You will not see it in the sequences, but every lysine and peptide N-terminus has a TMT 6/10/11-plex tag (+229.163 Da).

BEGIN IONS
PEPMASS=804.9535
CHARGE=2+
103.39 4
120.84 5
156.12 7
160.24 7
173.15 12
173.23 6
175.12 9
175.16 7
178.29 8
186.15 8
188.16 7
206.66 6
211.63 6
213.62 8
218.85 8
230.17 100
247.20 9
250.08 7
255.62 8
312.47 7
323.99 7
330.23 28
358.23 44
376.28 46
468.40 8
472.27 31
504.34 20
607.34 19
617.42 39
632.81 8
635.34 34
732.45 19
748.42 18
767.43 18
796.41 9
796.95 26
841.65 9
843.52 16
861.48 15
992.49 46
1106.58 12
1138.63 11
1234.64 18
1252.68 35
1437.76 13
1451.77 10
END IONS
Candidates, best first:
  QNYIEDLQK (99%)
Modifications: only the fixed ones
Elemental formula: C66[13C]8H119N15[15N]2O22
Monoisotopic mass: 1607.8925 Da
Precursor mass error: -0.0 ppm
Intensity explained: 58%
Backbone bonds with an ion: 8 of 8
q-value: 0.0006
From protein: RNA/RNP complex-1-interacting phosphatase (DUSP11, A0A8C0ST56)
Location: 193-201
Taxon: Canis lupus
Peak assignments: 376.28 = y1 +K, 504.34 = y2 +Q, 617.42 = y3 +L, 732.45 = y4 +D, 861.48 = y5 +E, 358.23 = b1 +Q, 472.27 = b2 +N, 635.34 = b3 +Y, 748.42 = b4 +I, 992.49 = b6 +ED, 330.23 = a1, 607.34 = a3, 230.17 = whole tag

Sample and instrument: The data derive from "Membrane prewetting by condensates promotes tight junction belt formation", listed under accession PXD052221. Biological source: Canis lupus familiaris. Conditions of this sample: strain: MDCK-II. Digestion of the proteins employed trypsin. Recorded on Orbitrap Fusion Lumos.